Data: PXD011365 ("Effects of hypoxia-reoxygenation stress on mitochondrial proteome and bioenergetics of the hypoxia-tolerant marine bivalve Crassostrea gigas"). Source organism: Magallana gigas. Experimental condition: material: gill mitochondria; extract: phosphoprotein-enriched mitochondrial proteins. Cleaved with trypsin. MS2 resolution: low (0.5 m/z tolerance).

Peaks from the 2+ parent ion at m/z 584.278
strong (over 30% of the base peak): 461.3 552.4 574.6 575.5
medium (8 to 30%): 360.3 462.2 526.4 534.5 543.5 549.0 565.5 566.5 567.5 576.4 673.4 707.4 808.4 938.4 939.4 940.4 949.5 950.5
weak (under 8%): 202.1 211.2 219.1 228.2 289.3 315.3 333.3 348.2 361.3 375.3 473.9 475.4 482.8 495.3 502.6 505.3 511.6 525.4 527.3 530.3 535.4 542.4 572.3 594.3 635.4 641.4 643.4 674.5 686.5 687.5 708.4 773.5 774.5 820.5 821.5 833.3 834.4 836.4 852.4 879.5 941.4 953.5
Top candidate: AM[+15.9949]EM[+15.9949]VLTANR
Conf.: 99%
Mods: oxidation on M2 and oxidation on M4
Elemental formula: C46H82N14O17S2
Calculated monoisotopic mass: 1166.5424 Da
Explained intensity: 42%
From protein: Enoyl-CoA hydratase, mitochondrial (A0A8W8ICD2)
Residues whose order the peaks leave open: N9-R10
Interpreted peaks: 289.3 y_2, 360.3 y_3, 461.3 y_4, 574.6 y_5, 673.4 y_6, 820.5 y_7, 949.5 y_8, 549.0 y_9^2+, 219.1 b_2, 348.2 b_3, 495.3 b_4, 594.3 b_5, 707.4 b_6, 808.4 b_7, 879.5 b_8, 361.3 y_3 isotope, 462.2 y_4 isotope, 674.5 y_6 isotope, 708.4 b_6 isotope, 821.5 y_7 isotope, 950.5 y_8 isotope